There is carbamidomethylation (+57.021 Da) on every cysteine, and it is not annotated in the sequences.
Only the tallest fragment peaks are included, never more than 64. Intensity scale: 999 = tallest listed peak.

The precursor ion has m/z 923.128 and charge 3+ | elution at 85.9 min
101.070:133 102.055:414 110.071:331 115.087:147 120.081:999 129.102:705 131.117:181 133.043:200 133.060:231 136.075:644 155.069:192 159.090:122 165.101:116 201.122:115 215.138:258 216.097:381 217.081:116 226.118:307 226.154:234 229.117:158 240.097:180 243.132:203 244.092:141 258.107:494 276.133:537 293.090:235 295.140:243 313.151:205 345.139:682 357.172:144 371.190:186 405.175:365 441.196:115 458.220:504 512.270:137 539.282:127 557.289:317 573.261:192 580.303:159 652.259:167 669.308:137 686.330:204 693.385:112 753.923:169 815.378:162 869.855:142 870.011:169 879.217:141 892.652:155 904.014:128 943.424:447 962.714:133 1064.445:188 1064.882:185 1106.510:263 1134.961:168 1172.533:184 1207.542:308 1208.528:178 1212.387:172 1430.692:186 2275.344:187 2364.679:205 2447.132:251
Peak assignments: 131.117 is y1; 216.097 is b2; 345.139 is b3; 458.220 is b4; 557.289 is b5; 686.330 is b6; 815.378 is b7; 943.424 is b8; 1106.510 is b9; 1207.542 is b10; 371.190 is y3-NH3; 441.196 is b4-NH3; 539.282 is b5-H2O; 669.308 is b6-NH3; 295.140 is int(PQS-H2O); 313.151 is int(PQS); 405.175 is int(FQE); 101.070 is imm. Q; 102.055 is imm. E; 120.081 is imm. F; 136.075 is imm. Y
Peptide matches:
  TNEIVEEQYTPQSLATLESVFQEL-[-0.9840] 90%
Modifications: amidation on the C-terminus; Theoretical neutral mass: 2766.3600 Da

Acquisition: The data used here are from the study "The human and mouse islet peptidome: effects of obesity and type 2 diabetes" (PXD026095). The study covers Homo sapiens and Mus musculus. The peptides were not produced by a protease digestion step. Instrument of acquisition: Q Exactive.